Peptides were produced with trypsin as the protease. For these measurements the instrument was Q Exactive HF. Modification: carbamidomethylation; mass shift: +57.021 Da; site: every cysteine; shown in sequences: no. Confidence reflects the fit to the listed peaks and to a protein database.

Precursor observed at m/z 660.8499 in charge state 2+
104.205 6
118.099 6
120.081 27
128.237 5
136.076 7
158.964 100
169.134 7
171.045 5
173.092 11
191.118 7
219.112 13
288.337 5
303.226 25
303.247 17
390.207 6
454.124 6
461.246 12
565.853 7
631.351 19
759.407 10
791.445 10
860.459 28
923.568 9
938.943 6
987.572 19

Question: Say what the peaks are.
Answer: {"y4": 390.207, "y7 +AVA": 631.351, "y8 +Q": 759.407, "b2 +FA": 219.112, "b4 +EL": 461.246, "b8": 860.459, "a2": 191.118, "immonium F": 120.081}

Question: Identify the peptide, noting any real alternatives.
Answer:
- FAELTQAVAGTGR (near certain)

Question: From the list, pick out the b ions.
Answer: b2, b4 and b8.

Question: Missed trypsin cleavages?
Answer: No missed cleavages.